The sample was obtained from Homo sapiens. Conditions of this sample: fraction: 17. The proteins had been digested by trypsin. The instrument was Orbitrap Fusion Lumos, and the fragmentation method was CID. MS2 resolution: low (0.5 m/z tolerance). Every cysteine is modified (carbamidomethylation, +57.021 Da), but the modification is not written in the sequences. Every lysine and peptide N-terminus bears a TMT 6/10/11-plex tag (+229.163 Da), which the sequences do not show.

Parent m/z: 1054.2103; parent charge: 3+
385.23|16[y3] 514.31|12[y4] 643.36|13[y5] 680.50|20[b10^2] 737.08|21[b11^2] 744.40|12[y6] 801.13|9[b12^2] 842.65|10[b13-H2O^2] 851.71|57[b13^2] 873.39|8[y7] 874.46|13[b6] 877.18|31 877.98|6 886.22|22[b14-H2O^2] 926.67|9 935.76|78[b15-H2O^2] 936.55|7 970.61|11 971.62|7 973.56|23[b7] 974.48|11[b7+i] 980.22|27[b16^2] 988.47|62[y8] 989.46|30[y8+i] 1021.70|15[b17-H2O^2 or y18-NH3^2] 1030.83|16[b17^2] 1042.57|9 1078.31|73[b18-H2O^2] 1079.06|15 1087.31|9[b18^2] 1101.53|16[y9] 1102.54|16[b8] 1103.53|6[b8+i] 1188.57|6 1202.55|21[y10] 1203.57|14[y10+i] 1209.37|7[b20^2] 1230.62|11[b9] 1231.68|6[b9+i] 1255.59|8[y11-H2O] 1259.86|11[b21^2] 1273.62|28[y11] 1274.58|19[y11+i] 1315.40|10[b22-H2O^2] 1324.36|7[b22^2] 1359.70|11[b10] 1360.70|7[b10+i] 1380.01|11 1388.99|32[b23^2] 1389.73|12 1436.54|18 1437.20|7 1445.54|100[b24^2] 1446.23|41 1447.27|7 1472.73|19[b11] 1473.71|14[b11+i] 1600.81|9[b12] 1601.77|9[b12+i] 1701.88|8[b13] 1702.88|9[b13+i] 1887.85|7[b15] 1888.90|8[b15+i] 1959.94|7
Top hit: VMVDSLVEQEIQTSVATLDETEELPR
Assignment confidence: secure
Modifications: only the fixed ones | Explained intensity: 83% | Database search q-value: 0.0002 | Protein: Nuclear pore complex protein Nup107 (NUP107, P57740) | Protein positions: 455-480 | Neutral mass: 3159.609 Da | Order not fixed by the main ion series: V1-L6, S14-V15, P25-R26